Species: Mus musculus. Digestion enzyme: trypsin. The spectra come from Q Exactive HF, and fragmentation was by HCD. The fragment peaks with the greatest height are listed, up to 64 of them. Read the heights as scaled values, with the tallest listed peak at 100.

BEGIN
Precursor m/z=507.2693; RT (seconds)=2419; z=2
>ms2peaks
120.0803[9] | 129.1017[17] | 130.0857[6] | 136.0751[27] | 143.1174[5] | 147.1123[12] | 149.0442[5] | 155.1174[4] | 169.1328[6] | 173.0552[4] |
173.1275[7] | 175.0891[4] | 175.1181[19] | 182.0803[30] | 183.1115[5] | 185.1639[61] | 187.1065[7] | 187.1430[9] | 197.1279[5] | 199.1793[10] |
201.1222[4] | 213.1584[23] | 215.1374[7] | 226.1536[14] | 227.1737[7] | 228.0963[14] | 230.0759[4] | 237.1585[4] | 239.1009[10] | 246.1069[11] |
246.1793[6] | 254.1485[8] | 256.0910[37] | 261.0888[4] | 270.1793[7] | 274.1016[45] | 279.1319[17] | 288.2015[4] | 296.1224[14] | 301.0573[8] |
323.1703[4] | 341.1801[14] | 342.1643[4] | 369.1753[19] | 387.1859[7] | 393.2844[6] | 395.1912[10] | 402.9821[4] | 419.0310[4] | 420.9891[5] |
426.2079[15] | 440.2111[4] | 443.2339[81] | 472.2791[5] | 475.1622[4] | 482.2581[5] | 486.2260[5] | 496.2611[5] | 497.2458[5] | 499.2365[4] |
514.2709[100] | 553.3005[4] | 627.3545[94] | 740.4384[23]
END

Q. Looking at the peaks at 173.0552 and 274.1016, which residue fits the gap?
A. Peak-to-peak difference 101.0464; matches threonine (T), residue mass 101.0477.

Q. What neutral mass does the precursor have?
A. 1012.524 Da. Working: subtract the proton mass 1.00728 from the m/z, then multiply by 2.

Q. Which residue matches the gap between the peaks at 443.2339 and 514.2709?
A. Gap of 71.0370 observed, consistent with residue mass 71.0371 for alanine (A).

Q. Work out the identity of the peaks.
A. [(175.1181, "y1 +R"), (443.2339, "y4 +PGN"), (514.2709, "y5 +A"), (627.3545, "y6 +L"), (740.4384, "y7 +L"), (173.0552, "b2 +DG"), (274.1016, "b3 +T"), (387.1859, "b4 +L"), (426.2079, "y4-NH3"), (497.2458, "y5-NH3"), (256.0910, "b3-H2O"), (369.1753, "b4-H2O"), (482.2581, "b5-H2O"), (553.3005, "b6-H2O"), (246.1069, "a3"), (187.1430, "internal TL-CO"), (197.1279, "internal TL-H2O"), (199.1793, "internal LL-CO"), (215.1374, "internal TL"), (227.1737, "internal LL")]

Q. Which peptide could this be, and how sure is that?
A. DGTLLAPGNR
Chance of being right: 99%

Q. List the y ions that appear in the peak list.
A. y1, y4, y5, y6 and y7.

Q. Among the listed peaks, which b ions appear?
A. b2, b3 and b4.

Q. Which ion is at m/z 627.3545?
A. The signal at m/z 627.3545 is annotated y6: the last 6 residues (LAPGNR), charge 1+.